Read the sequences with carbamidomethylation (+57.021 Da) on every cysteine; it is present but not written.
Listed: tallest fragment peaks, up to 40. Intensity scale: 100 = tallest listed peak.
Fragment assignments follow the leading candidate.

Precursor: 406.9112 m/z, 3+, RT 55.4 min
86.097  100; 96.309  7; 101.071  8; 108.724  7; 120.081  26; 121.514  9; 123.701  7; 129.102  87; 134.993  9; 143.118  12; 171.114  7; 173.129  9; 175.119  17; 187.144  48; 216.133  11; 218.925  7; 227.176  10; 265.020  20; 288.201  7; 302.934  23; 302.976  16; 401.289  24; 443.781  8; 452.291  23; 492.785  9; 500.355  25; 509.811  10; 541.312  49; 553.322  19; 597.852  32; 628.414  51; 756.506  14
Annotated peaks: 175.12 y1 | 288.20 y2 | 401.29 y3 | 500.36 y4 | 628.41 y5 | 756.51 y6 | 452.29 y7++ | 509.81 y8++ | 553.32 y9++ | 443.78 y7-NH3++ | 173.13 a2 | 227.18 int LL | 86.10 L/I immonium | 101.07 Q immonium | 120.08 F immonium
Likeliest peptide: LSDFKQVLLR (secure, 99%)
Precursor error: -1.2 ppm
Intensity explained: 49%
Backbone bonds with an ion: 9 of 9
Organism: Homo sapiens
Observed mass: 1217.712 Da

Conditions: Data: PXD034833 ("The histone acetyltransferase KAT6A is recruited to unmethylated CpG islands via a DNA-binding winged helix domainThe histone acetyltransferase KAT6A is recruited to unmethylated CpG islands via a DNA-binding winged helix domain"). Material from Homo sapiens was analysed. The sample: strain: HEK293; material: cells; extract: FLAG immunoprecipitation. The digestion used trypsin. Fragmentation by HCD; spectra measured on Q Exactive HF.